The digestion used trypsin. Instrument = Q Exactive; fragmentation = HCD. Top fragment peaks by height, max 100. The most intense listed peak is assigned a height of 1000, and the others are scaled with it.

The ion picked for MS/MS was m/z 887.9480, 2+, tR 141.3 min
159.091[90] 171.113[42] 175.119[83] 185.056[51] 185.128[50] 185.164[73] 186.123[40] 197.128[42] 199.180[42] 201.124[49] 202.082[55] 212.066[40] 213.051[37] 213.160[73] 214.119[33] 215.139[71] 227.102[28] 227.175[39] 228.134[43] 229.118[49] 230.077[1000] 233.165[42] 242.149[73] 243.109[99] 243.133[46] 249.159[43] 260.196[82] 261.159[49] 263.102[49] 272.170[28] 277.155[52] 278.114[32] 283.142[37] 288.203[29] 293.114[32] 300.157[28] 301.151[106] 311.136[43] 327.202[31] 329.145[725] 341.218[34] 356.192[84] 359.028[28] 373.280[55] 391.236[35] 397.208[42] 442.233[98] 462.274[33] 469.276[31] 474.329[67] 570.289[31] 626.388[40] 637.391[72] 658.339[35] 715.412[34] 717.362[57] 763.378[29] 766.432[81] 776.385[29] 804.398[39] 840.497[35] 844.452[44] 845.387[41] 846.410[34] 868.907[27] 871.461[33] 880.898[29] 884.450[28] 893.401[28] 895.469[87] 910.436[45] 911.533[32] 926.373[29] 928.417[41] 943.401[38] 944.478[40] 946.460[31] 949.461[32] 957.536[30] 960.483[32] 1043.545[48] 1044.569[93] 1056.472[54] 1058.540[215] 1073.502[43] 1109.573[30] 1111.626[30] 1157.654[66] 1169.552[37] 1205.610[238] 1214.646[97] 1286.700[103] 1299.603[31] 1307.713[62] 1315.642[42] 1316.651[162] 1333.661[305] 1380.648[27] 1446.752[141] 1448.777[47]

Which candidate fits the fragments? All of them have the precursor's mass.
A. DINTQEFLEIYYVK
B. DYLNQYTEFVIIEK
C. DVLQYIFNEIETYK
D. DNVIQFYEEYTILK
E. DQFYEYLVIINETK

Candidate D, DNVIQFYEEYTILK.

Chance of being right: 0.99
Annotation: int. VI-CO at 185.164 | int. NV-CO at 186.123 | int. TI-H2O at 197.128 | int. IL-CO at 199.180 | a(2)+ at 202.082 | b(2)-H2O+ at 212.066 | b(2)-NH3+ at 213.051 | int. VI at 213.160 | int. NV at 214.119 | int. TI at 215.139 | int. IL at 227.175 | b(2)+ at 230.077 | int. IQ at 242.149 | y(2)+ at 260.196 | int. YE at 293.114 | a(3)+ at 301.151 | b(3)-H2O+ at 311.136 | int. NVI at 327.202 | b(3)+ at 329.145 | int. VIQ at 341.218 | y(3)+ at 373.280 | b(4)+ at 442.233 | y(4)+ at 474.329 | b(5)+ at 570.289 | y(5)+ at 637.391 | y(10)-H2O++ at 658.339 | b(6)+ at 717.362 | y(6)+ at 766.432 | y(7)+ at 895.469 | y(8)+ at 1058.540 | y(9)+ at 1205.610 | y(10)-H2O+ at 1315.642 | y(10)-NH3+ at 1316.651 | y(10)+ at 1333.661 | y(11)+ at 1446.752